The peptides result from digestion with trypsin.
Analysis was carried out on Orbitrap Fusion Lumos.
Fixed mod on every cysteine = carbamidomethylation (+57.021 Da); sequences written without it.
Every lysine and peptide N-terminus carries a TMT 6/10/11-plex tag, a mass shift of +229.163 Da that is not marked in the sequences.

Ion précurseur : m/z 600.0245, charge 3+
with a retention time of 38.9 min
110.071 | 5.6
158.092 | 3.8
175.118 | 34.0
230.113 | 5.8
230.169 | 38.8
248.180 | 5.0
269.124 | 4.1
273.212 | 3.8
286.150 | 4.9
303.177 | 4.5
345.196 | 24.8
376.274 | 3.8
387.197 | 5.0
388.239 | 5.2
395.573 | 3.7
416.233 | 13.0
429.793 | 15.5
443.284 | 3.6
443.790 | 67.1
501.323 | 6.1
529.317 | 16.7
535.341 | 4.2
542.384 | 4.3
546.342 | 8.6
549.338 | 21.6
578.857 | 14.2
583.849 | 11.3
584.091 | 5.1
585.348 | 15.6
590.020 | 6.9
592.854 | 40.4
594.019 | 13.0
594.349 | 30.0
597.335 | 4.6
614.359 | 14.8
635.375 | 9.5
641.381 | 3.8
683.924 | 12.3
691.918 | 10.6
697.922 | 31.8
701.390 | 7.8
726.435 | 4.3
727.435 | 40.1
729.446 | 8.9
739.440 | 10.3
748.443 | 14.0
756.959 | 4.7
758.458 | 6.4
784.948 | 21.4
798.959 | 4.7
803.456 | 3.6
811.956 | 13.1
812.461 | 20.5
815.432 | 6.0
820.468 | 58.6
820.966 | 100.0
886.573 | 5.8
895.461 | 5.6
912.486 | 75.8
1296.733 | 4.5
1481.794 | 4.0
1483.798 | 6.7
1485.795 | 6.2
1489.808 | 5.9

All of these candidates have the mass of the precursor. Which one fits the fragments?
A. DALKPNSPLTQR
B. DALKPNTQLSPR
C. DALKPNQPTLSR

Chosen: A (DALKPNSPLTQR).

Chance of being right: 99%
Fragment ions:
- y1, 175.118
- y2, 303.177
- y5, 614.359
- y6, 701.390
- y7, 815.432
- y8, 912.486
- y9(2+), 635.375
- y10(2+), 691.918
- y11(2+), 727.435
- b1, 345.196
- b2, 416.233
- b3, 529.317
- b4, 886.573
- b4(2+), 443.790
- b6(2+), 549.338
- b7(2+), 592.854
- b8(2+), 641.381
- b9(2+), 697.922
- b10(2+), 748.443
- y1-NH3, 158.092
- y2-NH3, 286.150
- y3-NH3, 387.197
- y5-NH3, 597.335
- y8-NH3, 895.461
- b7-H2O(2+), 583.849
- b10-H2O(2+), 739.440
- a2, 388.239
- a3, 501.323
- parent-H2O(3+), 594.019
- parent-NH3(3+), 594.349
- int(TQ), 230.113
- int(ALK), 542.384
- cleaved tag, 230.169